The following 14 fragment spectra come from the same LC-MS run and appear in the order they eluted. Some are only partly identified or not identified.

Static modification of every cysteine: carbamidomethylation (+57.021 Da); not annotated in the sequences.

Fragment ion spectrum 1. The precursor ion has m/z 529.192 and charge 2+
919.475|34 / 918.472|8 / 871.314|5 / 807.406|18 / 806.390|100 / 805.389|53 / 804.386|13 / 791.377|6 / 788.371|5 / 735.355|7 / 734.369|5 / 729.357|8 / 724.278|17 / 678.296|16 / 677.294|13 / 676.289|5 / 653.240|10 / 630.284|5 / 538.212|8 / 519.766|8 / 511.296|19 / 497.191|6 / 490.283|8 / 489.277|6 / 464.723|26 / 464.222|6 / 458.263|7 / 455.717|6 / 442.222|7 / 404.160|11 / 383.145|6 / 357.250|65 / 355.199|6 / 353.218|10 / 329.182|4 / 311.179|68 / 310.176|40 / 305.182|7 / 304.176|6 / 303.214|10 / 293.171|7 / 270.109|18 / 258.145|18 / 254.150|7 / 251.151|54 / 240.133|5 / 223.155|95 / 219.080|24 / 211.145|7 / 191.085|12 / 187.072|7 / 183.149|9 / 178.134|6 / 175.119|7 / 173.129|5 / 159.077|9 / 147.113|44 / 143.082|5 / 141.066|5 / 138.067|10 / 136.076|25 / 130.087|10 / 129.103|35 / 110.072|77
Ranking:
1. GEM[+15.9949]ADCCAK (prob. 0.90)
Mods: oxidation on M3
Protein: Albumin (ALB, P02768)
Location: 109-117
Organism: Homo sapiens
Fragment assignments:
y1 147.113
y4 538.212
y5 653.240
y6 724.278
y7 871.314
b2 187.072
y1-H2O 129.103
y1-NH3 130.087
b3-CH4SO 270.109
a2 159.077
precursor-CH4SO(2+) 497.191

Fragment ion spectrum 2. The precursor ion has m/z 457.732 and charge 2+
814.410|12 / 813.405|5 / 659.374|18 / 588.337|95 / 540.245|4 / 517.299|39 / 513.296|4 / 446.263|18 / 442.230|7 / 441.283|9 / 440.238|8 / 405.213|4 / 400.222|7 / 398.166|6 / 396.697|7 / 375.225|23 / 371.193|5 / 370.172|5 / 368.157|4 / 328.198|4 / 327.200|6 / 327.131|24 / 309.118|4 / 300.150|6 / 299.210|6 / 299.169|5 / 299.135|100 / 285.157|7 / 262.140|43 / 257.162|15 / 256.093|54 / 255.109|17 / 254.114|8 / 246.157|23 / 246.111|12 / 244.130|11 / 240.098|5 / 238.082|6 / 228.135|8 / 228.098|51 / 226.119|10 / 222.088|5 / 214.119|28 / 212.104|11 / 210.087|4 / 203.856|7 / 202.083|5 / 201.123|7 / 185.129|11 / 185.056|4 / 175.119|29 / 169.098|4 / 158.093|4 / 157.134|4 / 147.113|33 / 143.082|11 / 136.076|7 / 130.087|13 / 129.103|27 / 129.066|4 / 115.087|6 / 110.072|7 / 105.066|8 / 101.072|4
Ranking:
1. SN[-17.0265]AAAAALDK (prob. 0.60)
Fragment assignments:
y1 147.113
y2 262.140
y3 375.225
y4 446.263
y5 517.299
y6 588.337
y7 659.374
b2 185.056
b3 256.093
b4 327.131
b5 398.166
b7 540.245
y1-H2O 129.103
y1-NH3 130.087
y2-H2O 244.130
y9-H2O(2+) 405.213
b3-H2O 238.082
b4-H2O 309.118
a3 228.098
a4 299.135
a5 370.172
int. AA-CO 115.087
int. AA 143.082
int. AL-CO 157.134
int. AL 185.129
int. AAA 214.119
int. N[-17.0265]AA 240.098
int. AAAA 285.157
int. AALD 371.193

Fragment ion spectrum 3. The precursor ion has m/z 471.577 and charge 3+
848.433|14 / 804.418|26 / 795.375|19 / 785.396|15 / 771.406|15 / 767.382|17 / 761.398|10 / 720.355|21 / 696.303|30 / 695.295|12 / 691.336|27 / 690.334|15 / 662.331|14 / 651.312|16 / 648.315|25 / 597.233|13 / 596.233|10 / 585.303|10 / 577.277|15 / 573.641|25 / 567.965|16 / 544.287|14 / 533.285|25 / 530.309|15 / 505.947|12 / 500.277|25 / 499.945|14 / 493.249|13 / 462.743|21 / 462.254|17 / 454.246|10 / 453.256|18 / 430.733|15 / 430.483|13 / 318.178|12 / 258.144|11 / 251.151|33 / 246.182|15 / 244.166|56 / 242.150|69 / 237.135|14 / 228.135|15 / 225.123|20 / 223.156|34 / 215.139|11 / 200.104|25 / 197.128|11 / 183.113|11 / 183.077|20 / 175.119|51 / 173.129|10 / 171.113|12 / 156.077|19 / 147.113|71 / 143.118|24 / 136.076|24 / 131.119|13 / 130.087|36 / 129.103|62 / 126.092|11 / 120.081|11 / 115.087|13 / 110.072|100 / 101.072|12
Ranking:
1. AQINHSIAMQNGK with an M+1 precursor (prob. 0.99)
Mods: none
Protein: Myozenin-2 (MYOZ2, Q9NPC6)
Location: 79-91
Organism: Homo sapiens
Fragment assignments:
y1 147.113
y3 318.178
y5 577.277
y6 648.315
y7 761.398
y8 848.433
y9(2+) 493.249
b2 200.104
y1-H2O 129.103
y1-NH3 130.087
y12-NH3(2+) 662.331
b2-NH3 183.077
imm Q 101.072
imm H 110.072

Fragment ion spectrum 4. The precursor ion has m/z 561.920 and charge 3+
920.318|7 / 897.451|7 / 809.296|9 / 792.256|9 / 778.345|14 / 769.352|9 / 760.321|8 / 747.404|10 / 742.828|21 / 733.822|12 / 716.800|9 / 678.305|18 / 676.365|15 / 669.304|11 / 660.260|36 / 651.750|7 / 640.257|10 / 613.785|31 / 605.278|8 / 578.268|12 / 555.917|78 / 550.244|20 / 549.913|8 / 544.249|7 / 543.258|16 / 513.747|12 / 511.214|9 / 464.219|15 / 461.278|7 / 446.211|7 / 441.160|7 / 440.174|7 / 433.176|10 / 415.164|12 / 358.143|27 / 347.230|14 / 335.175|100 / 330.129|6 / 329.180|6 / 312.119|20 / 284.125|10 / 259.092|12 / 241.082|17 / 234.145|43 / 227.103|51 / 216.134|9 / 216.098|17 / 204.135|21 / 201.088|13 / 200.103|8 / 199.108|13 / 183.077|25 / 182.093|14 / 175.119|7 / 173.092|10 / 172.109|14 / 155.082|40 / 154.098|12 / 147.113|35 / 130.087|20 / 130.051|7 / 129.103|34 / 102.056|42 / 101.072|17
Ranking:
1. QAEEAEEQANTNLSK plus a sodium ion in place of a proton (+21.982 Da), site not determined (prob. 0.90)
Fragment assignments:
y1 147.113
y2 234.145
y3 347.230
y4 461.278
y6 676.365
y7 747.404
y9(2+) 513.747
y10(2+) 578.268
y11(2+) 613.785
y12(2+) 678.305
y13(2+) 742.828
y14(2+) 778.345
b2 200.103
b7 809.296
y1-H2O 129.103
y1-NH3 130.087
y2-H2O 216.134
y11-NH3(2+) 605.278
y12-H2O(2+) 669.304
y13-H2O(2+) 733.822
y14-H2O(2+) 769.352
b2-H2O 182.093
b2-NH3 183.077
b3-NH3 312.119
b4-H2O 440.174
b4-NH3 441.160
b5-H2O 511.214
b6-H2O 640.257
b8-NH3 920.318
a1 101.072
a2 172.109
precursor-H2O(3+) 555.917
int. AE-CO 173.092
int. AE 201.088
int. NT 216.098
int. EE-H2O 241.082
int. EE 259.092
int. TNL 329.180
int. AEE 330.129
imm E 102.056

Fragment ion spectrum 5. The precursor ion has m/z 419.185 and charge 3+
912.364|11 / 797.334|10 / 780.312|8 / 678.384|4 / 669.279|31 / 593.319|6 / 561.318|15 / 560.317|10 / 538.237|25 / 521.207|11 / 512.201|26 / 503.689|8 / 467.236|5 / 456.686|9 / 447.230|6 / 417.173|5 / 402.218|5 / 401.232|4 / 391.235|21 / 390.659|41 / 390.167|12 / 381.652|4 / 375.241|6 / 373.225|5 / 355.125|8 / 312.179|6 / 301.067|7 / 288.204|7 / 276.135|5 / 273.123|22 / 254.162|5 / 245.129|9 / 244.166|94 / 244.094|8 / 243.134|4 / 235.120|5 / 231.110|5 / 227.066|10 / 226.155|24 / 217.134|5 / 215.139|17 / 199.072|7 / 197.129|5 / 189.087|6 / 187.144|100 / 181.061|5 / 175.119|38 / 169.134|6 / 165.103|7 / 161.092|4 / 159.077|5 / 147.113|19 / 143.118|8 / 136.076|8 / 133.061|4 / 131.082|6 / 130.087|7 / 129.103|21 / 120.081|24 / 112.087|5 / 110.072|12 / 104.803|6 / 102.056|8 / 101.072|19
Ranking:
1. TLEDQMN[-17.0265]EHR (prob. 0.70)
Fragment assignments:
y1 175.119
y2 312.179
y4 538.237
y5 669.279
y6 797.334
y7 912.364
y7(2+) 456.686
y8(2+) 521.207
b2 215.139
y6-NH3 780.312
y6-H2O(2+) 390.167
y6-NH3(2+) 390.659
y8-H2O(2+) 512.201
b2-H2O 197.129
a2 187.144
int. N[-17.0265]E-CO 199.072
int. N[-17.0265]E 227.066
int. LE 243.134
int. DQ 244.094
imm Q 101.072
imm E 102.056
imm H 110.072
imm R-NH3 112.087

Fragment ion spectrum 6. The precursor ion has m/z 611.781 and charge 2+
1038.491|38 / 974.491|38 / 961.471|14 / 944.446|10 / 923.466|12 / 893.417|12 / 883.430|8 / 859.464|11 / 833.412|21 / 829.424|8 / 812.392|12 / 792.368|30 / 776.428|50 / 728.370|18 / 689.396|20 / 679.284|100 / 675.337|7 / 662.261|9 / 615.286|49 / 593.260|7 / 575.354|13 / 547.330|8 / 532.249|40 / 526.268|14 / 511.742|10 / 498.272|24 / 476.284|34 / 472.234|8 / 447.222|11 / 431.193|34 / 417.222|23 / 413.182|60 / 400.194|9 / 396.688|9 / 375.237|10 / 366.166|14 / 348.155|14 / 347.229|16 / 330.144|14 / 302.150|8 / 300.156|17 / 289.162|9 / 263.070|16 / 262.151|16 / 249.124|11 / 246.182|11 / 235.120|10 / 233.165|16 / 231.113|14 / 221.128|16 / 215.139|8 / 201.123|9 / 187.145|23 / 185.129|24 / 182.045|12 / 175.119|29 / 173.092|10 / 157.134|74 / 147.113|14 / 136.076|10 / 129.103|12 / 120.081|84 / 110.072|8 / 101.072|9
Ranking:
1. EAFT[-18.0106]IM[+15.9949]DQNR (prob. 0.45)
2. EAFT[-18.0106]LM[+15.9949]DQNR (prob. 0.25)
3. E[-18.0106]AFTLM[+15.9949]DQNR (prob. 0.15)
Fragment assignments (best match):
y1 175.119
y2 289.162
y3 417.222
y4 532.249
y5 679.284
y6 792.368
y6(2+) 396.688
y8(2+) 511.742
b3 348.155
b4 431.193
y3-NH3 400.194
y5-CH4SO 615.286
y5-NH3 662.261
y6-CH4SO 728.370
b3-H2O 330.144
b4-H2O 413.182
b5-H2O 526.268
a2 173.092
int. AFT[-18.0106] 302.150
imm Q 101.072
imm F 120.081

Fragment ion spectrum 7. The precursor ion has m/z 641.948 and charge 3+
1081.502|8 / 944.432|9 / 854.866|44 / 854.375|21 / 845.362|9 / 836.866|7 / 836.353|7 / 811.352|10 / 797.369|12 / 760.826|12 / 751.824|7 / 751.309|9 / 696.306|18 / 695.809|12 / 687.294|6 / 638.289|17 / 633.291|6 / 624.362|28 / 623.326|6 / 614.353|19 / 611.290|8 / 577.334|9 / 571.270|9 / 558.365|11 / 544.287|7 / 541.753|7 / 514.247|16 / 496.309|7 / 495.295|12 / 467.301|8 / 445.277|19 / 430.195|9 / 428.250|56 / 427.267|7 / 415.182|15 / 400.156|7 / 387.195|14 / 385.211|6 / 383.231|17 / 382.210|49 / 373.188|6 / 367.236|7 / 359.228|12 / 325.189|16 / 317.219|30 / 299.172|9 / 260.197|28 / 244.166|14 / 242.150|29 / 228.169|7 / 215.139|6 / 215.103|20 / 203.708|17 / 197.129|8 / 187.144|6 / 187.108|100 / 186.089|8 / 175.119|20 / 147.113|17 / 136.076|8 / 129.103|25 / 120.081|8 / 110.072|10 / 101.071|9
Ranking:
1. DVSTEN[+0.9840]GHHFWSHPDR with an M+2 precursor (prob. 0.90)
Mods: deamidation on N6
Protein: Sarcoplasmic reticulum histidine-rich calcium-binding protein (HRC, P23327)
Location: 73-88
Organism: Homo sapiens
Fragment assignments:
y1 175.119
y3 387.195
y5 611.290
y6 797.369
y7 944.432
y8 1081.502
y10(2+) 638.289
y11(2+) 695.809
y14(2+) 854.375
b2 215.103
y11-NH3(2+) 687.294
y12-H2O(2+) 751.309
y12-NH3(2+) 751.824
y14-H2O(2+) 845.362
a2 187.108
imm H 110.072
imm F 120.081
y11(2+) M+1 696.306

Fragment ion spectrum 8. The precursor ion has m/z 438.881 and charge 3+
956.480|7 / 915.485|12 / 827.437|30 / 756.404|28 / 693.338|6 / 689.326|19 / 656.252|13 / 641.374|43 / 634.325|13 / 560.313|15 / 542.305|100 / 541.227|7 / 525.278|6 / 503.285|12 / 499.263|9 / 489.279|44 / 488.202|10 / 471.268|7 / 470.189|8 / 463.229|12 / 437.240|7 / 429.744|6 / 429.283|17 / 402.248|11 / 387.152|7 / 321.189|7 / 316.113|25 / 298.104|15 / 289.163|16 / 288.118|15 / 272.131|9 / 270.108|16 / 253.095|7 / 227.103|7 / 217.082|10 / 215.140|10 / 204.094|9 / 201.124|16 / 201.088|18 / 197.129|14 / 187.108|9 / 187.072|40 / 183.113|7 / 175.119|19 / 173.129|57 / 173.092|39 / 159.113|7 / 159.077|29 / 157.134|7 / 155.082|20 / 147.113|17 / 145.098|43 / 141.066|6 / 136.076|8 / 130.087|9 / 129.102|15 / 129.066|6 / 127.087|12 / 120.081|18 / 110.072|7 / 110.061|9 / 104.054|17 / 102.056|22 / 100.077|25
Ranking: unassigned

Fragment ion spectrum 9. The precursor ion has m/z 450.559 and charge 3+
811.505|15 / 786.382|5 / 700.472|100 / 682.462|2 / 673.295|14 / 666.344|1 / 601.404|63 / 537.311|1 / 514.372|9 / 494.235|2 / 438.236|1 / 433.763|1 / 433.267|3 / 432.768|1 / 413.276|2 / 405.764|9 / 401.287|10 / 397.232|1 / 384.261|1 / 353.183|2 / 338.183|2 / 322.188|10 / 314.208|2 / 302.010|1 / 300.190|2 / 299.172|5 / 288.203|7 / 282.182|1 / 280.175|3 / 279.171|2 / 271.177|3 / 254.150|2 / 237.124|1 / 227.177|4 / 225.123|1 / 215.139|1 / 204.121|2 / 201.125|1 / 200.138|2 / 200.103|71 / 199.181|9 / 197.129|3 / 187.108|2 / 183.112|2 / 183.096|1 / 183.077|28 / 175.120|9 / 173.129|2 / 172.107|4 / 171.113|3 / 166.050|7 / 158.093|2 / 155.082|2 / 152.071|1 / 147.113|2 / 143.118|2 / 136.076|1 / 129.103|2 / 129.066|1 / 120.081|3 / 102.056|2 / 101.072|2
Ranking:
1. ELQPSEEVTW[+3.9949]K (prob. 0.40)
Fragment assignments:
y1 147.113
y3 438.236
y4 537.311
y5 666.344
y1-H2O 129.103
b2-H2O 225.123
b3-H2O 353.183
a1 102.056
a2 215.139
imm Q 101.072

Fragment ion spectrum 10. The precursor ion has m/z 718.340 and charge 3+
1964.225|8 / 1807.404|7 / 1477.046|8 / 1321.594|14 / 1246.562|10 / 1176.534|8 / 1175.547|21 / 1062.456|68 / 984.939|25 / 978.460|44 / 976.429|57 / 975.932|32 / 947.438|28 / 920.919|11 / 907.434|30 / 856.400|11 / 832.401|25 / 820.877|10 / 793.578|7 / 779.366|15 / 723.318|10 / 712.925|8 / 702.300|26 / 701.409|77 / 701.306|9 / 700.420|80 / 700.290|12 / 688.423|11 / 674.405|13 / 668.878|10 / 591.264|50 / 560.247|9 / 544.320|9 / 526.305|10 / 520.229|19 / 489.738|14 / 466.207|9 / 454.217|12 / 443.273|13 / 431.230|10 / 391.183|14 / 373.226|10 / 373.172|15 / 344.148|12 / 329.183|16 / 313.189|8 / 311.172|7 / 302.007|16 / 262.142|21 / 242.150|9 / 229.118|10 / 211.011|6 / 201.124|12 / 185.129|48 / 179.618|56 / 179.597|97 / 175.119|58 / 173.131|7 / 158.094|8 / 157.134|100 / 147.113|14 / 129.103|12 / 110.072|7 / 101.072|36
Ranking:
1. ALQEAHQ[+0.9840]QALDDLQAEEDK (prob. 0.95)
Mods: deamidation on Q7
Fragment assignments:
y1 147.113
y2 262.142
y3 391.183
y4 520.229
y5 591.264
y7 832.401
y8 947.438
y9 1062.456
y10 1175.547
y11 1246.562
y14(2+) 820.877
y15(2+) 856.400
y16(2+) 920.919
y17(2+) 984.939
b2 185.129
b3 313.189
b7 779.366
b8 907.434
b8(2+) 454.217
b9 978.460
b9(2+) 489.738
b12 1321.594
y1-H2O 129.103
y3-H2O 373.172
y6-H2O 701.306
y6-NH3 702.300
y17-H2O(2+) 975.932
y17-NH3(2+) 976.429
a2 157.134
int. LD-CO 201.124
int. LD 229.118
int. LQ 242.150
int. LDD 344.148
int. QEAH 466.207
imm Q 101.072
imm H 110.072

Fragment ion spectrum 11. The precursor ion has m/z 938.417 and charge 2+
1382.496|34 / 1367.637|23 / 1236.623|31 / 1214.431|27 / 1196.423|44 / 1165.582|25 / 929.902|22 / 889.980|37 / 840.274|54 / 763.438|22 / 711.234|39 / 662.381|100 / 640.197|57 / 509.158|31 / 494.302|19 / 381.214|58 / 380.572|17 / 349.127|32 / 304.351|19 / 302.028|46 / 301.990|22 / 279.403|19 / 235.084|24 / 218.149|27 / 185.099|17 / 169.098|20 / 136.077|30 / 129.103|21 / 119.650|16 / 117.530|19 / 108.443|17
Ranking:
1. HN[-17.0265]NCMAECLTPAIYAK (prob. 0.60)
2. HNN[-17.0265]CMAECLTPAIYAK (prob. 0.10)
Positional isomers that this scan does not fully resolve.
Fragment assignments (best match):
y2 218.149
y3 381.214
y4 494.302
y6 662.381
y7 763.438
y10 1165.582
y11 1236.623
b2 235.084
b3 349.127
b4 509.158
b5 640.197
b6 711.234
b7 840.274
b10 1214.431
y1-H2O 129.103
b10-H2O 1196.423
precursor-NH3(2+) 929.902
int. PA 169.098
imm Y 136.077

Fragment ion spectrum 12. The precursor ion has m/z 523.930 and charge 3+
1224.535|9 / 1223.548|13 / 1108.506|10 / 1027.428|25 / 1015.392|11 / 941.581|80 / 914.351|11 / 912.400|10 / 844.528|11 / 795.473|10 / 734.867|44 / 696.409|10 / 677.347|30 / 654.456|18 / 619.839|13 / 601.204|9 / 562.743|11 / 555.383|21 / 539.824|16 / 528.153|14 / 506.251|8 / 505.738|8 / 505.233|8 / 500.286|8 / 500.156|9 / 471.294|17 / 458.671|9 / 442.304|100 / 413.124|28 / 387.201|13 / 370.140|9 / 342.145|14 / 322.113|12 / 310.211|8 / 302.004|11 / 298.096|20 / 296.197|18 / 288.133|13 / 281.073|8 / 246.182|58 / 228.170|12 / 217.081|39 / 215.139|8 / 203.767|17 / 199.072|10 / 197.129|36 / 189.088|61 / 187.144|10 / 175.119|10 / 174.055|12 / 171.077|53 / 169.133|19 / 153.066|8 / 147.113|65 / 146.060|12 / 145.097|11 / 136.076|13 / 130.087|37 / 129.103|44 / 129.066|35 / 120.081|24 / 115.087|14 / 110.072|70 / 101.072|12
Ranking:
1. TDDCHPW[+3.9949]VLPVVK (prob. 0.90)
Mods: oxidation to kynurenine on W7
Protein: Aspartate aminotransferase, cytoplasmic (GOT1, P17174)
Location: 43-55
Organism: Homo sapiens
Fragment assignments:
y1 147.113
y2 246.182
y4 442.304
y5 555.383
y6 654.456
y7 844.528
y8 941.581
y8(2+) 471.294
y9(2+) 539.824
y10(2+) 619.839
y11(2+) 677.347
y12(2+) 734.867
b2 217.081
b7(2+) 458.671
b8 1015.392
y1-H2O 129.103
y1-NH3 130.087
y2-H2O 228.170
b2-H2O 199.072
a2 189.088
int. PV-CO 169.133
int. PV 197.129
int. PW[+3.9949] 288.133
int. PVV 296.197
int. CH 298.096
int. VLP 310.211
int. PW[+3.9949]V 387.201
int. DCH 413.124
int. PW[+3.9949]VL 500.286
int. DDCH 528.153
int. PW[+3.9949]VLPV 696.409
imm H 110.072

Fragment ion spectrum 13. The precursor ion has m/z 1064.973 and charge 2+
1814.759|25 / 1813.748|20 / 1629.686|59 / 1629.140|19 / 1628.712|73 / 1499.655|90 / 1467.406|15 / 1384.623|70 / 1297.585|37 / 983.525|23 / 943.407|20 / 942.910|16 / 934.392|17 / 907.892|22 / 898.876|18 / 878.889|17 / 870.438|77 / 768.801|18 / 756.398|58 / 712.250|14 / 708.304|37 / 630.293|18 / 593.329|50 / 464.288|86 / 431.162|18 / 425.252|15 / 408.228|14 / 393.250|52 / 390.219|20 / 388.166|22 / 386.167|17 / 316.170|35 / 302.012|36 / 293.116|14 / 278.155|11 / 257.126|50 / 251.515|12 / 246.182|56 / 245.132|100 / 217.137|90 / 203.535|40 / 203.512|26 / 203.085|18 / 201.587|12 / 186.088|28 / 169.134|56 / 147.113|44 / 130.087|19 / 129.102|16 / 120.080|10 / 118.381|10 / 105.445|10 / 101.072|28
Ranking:
1. LMAGQEDSN[-17.0265]GCINYEAFVK (prob. 0.70)
Fragment assignments:
y1 147.113
y2 246.182
y3 393.250
y4 464.288
y5 593.329
y6 756.398
y7 870.438
y8 983.525
y11 1297.585
y12 1384.623
y13 1499.655
y14 1628.712
y15(2+) 878.889
y17(2+) 942.910
b2 245.132
b3 316.170
b6 630.293
y1-H2O 129.102
y1-NH3 130.087
y16-NH3(2+) 898.876
y17-NH3(2+) 934.392
a2 217.137
int. GQ 186.088
int. MA 203.085
int. AGQ 257.126
int. YE 293.116
int. AGQE 386.167
int. CIN 388.166
imm Q 101.072
imm F 120.080
y17(2+) M+1 943.407

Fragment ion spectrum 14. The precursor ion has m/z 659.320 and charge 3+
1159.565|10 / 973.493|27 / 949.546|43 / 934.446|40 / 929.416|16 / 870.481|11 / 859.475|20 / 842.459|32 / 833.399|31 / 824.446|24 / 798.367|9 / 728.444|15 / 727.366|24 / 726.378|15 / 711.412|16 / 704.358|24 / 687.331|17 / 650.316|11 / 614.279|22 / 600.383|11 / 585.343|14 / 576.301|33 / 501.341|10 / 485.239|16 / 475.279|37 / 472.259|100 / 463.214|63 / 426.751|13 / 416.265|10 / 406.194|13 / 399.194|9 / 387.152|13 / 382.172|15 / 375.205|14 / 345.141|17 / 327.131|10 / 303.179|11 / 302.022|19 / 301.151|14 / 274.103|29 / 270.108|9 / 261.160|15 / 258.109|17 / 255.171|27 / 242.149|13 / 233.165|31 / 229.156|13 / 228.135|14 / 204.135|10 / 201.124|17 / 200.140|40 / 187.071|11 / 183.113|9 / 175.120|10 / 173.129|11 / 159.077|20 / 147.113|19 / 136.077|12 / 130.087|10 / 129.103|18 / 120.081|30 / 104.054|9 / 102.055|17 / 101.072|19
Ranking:
1. NLQEEISDLTEQLGSS[+27.9949]GK (prob. 0.55)
2. NLQEEISDLTEQLGS[+27.9949]SGK (prob. 0.35)
Positional isomers that this scan does not fully resolve.
Protein: Myosin-7 (MYH7, P12883)
Location: 1504-1521
Organism: Homo sapiens
Fragment assignments (best match):
y1 147.113
y2 204.135
y4 406.194
y5 463.214
y6 576.301
y7 704.358
y8 833.399
y9 934.446
b2 228.135
b4 485.239
b5 614.279
b6 727.366
b8 929.416
y1-H2O 129.103
y1-NH3 130.087
y3-H2O 301.151
y7-NH3 687.331
a2 200.140
int. QEE 387.152
imm Q 101.072
imm E 102.055

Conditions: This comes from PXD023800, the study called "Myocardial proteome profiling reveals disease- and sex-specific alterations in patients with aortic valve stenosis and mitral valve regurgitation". Taxon: Homo sapiens. Left ventricular myocardial biopsies from patients with aortic valve stenosis, mitral valve regurgitation and healthy donor hearts were profiled by label-free proteomics to find disease- and sex-specific protein changes. Individual samples were measured on an Orbitrap Fusion, and a pooled reference peptide mix from all groups was measured on a Q Exactive HF-X. Sample conditions: run type: pooled QC; method: Q Exactive HF-X, label-free data-dependent acquisition, unfractionated. Cleaved with trypsin. The data were collected using HCD fragmentation.